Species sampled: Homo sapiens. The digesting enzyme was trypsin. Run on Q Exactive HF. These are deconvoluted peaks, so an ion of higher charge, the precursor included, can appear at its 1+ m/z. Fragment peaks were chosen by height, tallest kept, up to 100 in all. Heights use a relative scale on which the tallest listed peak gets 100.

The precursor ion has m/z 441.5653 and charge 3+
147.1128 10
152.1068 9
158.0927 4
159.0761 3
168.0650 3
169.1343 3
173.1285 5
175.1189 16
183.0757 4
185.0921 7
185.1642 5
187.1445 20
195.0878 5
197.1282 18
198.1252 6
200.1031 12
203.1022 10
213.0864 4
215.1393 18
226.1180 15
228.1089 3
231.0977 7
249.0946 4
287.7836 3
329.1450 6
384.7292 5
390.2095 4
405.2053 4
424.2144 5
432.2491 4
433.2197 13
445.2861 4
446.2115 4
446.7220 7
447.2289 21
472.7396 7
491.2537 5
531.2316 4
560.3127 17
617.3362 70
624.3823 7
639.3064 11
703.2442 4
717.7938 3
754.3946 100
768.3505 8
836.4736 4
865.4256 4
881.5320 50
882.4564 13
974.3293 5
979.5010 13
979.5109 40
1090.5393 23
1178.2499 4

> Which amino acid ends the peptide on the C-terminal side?
Arginine (R)

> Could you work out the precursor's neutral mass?
The value is 1321.674 Da, the product of (m/z − 1.00728) and 3.

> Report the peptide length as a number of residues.
Peptide length = 12 residues.

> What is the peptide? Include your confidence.
LTEPQHGLGSQR
Match confidence: 99%
Close rivals: none in contention

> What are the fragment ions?
175.1189 y1
390.2095 y3
447.2289 y4
560.3127 y5
617.3362 y6
754.3946 y7
882.4564 y8
979.5109 y9
215.1393 b2
158.0927 y1-NH3
865.4256 y8-NH3
433.2197 y8-NH3 2+
1090.5393 y10-H2O
197.1282 b2-H2O
187.1445 a2
195.0878 int. HG
198.1252 int. PQ-CO
203.1022 int. TE-CO
213.0864 int. TE-H2O
226.1180 int. PQ
231.0977 int. TE

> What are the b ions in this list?
b2.

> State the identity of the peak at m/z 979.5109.
m/z 979.5109 is assigned as y9, that is, the last 9 residues (PQHGLGSQR), charge 1+.

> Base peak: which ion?
m/z 754.3946: y7, the last 7 residues (HGLGSQR), charge 1+.